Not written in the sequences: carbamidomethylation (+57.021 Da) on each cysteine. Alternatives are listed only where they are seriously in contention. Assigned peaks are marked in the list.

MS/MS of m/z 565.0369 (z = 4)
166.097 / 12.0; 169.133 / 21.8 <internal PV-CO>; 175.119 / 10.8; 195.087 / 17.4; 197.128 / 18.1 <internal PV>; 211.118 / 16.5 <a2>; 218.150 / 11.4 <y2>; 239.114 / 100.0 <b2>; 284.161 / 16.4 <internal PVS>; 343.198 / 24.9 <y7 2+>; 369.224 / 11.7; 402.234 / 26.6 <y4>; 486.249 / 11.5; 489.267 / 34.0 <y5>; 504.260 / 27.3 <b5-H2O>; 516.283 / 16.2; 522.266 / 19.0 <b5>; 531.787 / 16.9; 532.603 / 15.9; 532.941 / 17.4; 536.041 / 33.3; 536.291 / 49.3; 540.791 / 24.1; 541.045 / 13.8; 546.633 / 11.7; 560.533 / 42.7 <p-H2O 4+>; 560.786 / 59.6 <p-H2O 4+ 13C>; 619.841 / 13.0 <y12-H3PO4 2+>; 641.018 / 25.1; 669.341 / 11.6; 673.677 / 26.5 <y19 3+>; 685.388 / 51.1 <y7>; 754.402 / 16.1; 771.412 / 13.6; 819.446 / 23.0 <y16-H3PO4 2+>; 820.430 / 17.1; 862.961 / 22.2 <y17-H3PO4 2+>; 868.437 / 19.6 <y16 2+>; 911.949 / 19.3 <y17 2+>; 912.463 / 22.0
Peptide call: HTPVSPSSKNEKLS(+79.97)PVSPSAK (0.90)
Chemical formula: C94H158N27O35P
Theoretical neutral mass: 2256.1151 Da
Mass error: +1.5 ppm
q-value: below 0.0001
Protein: Ankyrin-2 (Ank2, Q8C8R3)
Residues: 1803-1823
Measured neutral mass: 2256.118 Da
Order not shown by the fragments: H1-T2, P3-V4, P6-S14, P15-V16, P18-S19, A20-K21

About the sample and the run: The specimen is from Mus musculus. Conditions of this sample: strain: C57; material: sensorimotor cortex homogenate; treatment: alpha-synuclein preformed fibrils; time: 3 months post-injection; extract: phosphopeptide enrichment (PolyMAC). The protease here was trypsin. The mass spectrometer used was Orbitrap Fusion Lumos, with HCD as the fragmentation method.